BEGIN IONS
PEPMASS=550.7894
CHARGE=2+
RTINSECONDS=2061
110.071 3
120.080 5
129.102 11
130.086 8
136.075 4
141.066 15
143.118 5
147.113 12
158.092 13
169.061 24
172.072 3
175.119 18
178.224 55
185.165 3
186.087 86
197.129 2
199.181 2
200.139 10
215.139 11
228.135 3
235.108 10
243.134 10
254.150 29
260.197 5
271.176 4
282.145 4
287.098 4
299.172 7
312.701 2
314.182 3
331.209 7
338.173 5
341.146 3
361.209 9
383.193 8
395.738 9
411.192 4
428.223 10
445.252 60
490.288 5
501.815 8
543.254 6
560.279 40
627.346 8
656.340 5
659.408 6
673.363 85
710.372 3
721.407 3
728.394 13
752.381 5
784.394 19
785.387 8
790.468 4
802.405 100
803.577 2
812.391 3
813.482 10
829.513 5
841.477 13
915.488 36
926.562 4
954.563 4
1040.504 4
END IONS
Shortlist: {"ANIEIDNGVR": "99%"}
Modifications: none
Elemental formula: C45H77N15O17
Calculated mass: 1099.5622 Da
Precursor mass error: +1.9 ppm
Backbone bonds with an ion: 7 of 9
Protein: GLABROUS1 enhancer-binding protein-like 3 (GPL3, Q9SJM4)
Measured neutral mass: 1099.564 Da
Stretches of unproven order: A1-N2, G8-V9
Fragment matches:
158.092 a2
169.061 b2-NH3
172.072 int(NG)
175.119 y1
186.087 b2
200.139 int(NI-CO)
215.139 int(IE-CO)
228.135 int(NI)
243.134 int(IE)
271.176 a3
282.145 b3-NH3
287.098 int(DNG)
299.172 b3
314.182 y3-NH3
331.209 y3
428.223 y4-NH3
445.252 y4
543.254 y5-NH3
560.279 y5
656.340 y6-NH3
673.363 y6
784.394 y7-H2O
802.405 y7
915.488 y8

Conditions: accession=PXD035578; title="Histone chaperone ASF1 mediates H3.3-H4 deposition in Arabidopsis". Taxonomy: Arabidopsis thaliana. Experimental condition: strain: Col-0; method: IP-MS, 140 min gradient, Orbitrap. Digestion enzyme: trypsin. Ions fragmented via HCD.